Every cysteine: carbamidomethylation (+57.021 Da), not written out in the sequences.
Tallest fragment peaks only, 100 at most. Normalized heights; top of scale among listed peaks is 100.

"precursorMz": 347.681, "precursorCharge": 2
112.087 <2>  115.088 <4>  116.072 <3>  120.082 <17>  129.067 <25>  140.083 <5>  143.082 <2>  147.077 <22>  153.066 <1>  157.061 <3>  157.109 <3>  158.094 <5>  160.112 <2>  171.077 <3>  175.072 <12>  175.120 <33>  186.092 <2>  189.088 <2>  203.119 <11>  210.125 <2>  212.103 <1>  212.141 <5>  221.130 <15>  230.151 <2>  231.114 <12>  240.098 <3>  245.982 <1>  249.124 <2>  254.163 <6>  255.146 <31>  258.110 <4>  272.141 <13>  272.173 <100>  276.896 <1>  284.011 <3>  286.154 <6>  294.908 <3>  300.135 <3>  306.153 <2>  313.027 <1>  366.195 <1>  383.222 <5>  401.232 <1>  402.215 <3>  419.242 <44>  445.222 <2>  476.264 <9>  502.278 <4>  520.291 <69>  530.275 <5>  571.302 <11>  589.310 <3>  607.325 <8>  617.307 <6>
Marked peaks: y1+ at 175.12 | y2+ at 272.17 | y3+ at 419.24 | y4+ at 520.29 | y5+ at 607.33 | b2+ at 175.07 | y1-H2O+ at 157.11 | y1-NH3+ at 158.09 | y2-H2O+ at 254.16 | y2-NH3+ at 255.15 | y3-H2O+ at 401.23 | y3-NH3+ at 402.22 | y4-H2O+ at 502.28 | y5-H2O+ at 589.31 | b2-H2O+ at 157.06 | b3-H2O+ at 258.11 | a2+ at 147.08 | int. ST-H2O at 171.08 | int. ST at 189.09 | int. TF-CO at 221.13 | int. TF-H2O at 231.11 | int. TF at 249.12 | imm. R-NH3 at 112.09 | imm. F at 120.08
Potential peptides:
#1 SSTFPR | confident, 99%
Mods: none
Residues the ladder does not order: none

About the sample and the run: Taxonomy: Homo sapiens. Dissociation method: HCD.